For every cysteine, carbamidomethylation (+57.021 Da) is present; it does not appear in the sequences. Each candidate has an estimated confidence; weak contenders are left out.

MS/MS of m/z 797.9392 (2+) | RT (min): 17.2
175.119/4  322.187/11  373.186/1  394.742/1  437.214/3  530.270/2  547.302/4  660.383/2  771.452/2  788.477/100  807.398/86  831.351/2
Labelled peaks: {"y6": 788.48, "b8": 807.40, "y1": 175.12, "y4": 547.30, "int. AHVE": 437.21, "y4-17": 530.27, "y6-17": 771.45, "y5": 660.38, "y3-18": 373.19}
Peptide call: VGVAHVEDKLRESR
Estimated confidence: fairly confident, 90%
PTMs: none; Chemical formula: C67H115N23O22; Theoretical neutral mass: 1593.8587 Da; Matched intensity: 94%

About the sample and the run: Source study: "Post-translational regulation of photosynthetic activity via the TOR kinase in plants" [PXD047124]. Origin (species): Nicotiana benthamiana. Conditions of this sample: material: leaf. The proteins were cleaved with trypsin. For these measurements the instrument was Q Exactive and fragmentation was done by HCD.